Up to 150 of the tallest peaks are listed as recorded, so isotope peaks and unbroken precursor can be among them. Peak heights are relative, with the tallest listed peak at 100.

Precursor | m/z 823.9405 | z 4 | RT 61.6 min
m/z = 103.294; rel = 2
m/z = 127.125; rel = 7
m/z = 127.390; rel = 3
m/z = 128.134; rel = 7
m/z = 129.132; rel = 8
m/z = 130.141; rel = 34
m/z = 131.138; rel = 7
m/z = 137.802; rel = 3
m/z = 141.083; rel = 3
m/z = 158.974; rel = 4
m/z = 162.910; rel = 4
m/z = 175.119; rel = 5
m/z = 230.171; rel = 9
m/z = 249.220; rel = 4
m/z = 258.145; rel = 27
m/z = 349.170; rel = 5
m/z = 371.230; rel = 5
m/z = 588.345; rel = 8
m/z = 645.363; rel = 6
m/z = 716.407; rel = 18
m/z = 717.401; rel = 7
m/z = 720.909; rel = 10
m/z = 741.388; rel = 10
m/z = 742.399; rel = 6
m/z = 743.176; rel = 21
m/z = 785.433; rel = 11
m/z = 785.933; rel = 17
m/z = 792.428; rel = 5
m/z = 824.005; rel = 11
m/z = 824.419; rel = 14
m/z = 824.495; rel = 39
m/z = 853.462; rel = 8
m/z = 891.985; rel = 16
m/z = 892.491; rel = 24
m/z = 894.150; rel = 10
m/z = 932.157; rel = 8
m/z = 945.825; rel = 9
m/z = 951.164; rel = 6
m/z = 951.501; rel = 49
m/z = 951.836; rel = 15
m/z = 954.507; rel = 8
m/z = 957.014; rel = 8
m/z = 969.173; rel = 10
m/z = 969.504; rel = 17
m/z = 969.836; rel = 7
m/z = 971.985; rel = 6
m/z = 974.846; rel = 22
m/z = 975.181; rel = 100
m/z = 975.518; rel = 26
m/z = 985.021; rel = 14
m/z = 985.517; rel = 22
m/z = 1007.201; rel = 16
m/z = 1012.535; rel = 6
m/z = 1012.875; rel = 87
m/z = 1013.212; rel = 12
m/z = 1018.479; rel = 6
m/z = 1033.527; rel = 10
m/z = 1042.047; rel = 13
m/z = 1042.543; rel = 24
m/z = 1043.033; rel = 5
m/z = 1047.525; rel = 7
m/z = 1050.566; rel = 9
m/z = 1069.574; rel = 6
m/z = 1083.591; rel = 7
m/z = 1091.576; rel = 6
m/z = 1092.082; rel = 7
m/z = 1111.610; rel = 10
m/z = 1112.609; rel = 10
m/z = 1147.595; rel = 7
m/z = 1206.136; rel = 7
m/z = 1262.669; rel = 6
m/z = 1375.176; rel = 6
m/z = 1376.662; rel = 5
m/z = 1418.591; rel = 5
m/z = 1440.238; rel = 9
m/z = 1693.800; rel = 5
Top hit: SGLLAGDRLVEVNGENVEK(+229.16)ETHQQVVSR 99%
Formula: C136[13C]4H235N42[15N]O48
Explained intensity: 40%
Cleavages seen: 15 of 27
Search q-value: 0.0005
From protein: Na(+)/H(+) exchange regulatory cofactor NHE-RF (SLC9A3R1, A0ABI8AF27)
Location: 51-78
Species: Felis catus
Observed mass: 3291.733 Da
Explained peaks:
175.12  y1
588.35  y5
716.41  y6
853.46  y7
954.51  y8
720.91  y10^2
785.43  y11^2
891.99  y13^2
985.02  y15^2
1042.05  y16^2
1091.58  y17^2
932.16  y22^3
951.16  y23^3
974.85  y24^3
1012.54  y25^3
258.15  b3
371.23  b4
1111.61  b11
1033.53  y16-NH3^2
1147.60  y18-NH3^2
717.40  internal EK(+229.16)ET
230.17  intact tag
127.13  reporter ion
128.13  reporter ion
129.13  reporter ion
130.14  reporter ion
131.14  reporter ion
785.93  y11^2 isotope
892.49  y13^2 isotope
985.52  y15^2 isotope
1042.54  y16^2 isotope
1092.08  y17^2 isotope
1112.61  b11 isotope

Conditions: In terms of species, the sample is from Felis catus. Sample details: material: kidney medulla. The sample was digested using trypsin. What were the spectra measured on? Orbitrap Fusion Lumos.